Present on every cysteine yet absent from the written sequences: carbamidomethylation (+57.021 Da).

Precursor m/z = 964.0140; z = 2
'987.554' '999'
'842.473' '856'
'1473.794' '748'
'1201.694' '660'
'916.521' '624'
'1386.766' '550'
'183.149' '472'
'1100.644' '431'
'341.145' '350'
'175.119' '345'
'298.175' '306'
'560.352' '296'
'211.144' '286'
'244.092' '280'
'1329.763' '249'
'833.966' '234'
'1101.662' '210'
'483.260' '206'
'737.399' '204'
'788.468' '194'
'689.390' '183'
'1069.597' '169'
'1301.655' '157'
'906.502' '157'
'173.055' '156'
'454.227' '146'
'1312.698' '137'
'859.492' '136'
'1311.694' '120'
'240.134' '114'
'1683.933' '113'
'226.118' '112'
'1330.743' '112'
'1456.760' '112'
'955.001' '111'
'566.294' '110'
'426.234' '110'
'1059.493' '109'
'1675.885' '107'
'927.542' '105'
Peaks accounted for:
* 175.12 = y1 +R
* 560.35 = y5
* 689.39 = y6 +E
* 788.47 = y7 +V
* 859.49 = y8 +A
* 916.52 = y9 +G
* 987.55 = y10 +A
* 1100.64 = y11 +I
* 1201.69 = y12 +T
* 1329.76 = y13 +Q
* 1386.77 = y14 +G
* 1473.79 = y15 +S
* 737.40 = y15^2
* 1683.93 = y17 +PI
* 842.47 = y17^2
* 906.50 = y19^2 +GA
* 173.06 = b2 +DG
* 244.09 = b3 +A
* 341.15 = b4 +P
* 454.23 = b5 +I
* 1312.70 = y13-NH3
* 1456.76 = y15-NH3
* 833.97 = y17-NH3^2
* 426.23 = a5
* 955.00 = p-H2O^2
* 183.15 = int. PI-CO
* 211.14 = int. PI
* 226.12 = int. GAP
* 298.18 = int. PIS
Best candidate: DGAPISGQTIAGAVEGSLKR
Estimated probability: 0.99
Mods: none
Theoretical neutral mass: 1926.0171 Da
Share of listed intensity explained: 86%
Backbone bonds with an ion: 16 of 19
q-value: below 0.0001
Source protein: Oxidoreductase, aldo/keto reductase family (SPO1433, Q5LTI1)
Protein's organism: Ruegeria pomeroyi
Residues the ladder does not order: G16-K19

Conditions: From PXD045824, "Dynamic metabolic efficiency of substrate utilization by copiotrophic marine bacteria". Species in the dataset: Alteromonas macleodii and Ruegeria pomeroyi DSS-3. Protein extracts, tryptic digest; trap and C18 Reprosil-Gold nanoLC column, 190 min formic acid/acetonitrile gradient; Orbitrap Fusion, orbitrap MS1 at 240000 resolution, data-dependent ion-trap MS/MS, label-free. Sample details: strain: DSS-3; material: cells; medium: acetate. Cleavage enzyme: trypsin. Spectra were acquired on Orbitrap Fusion.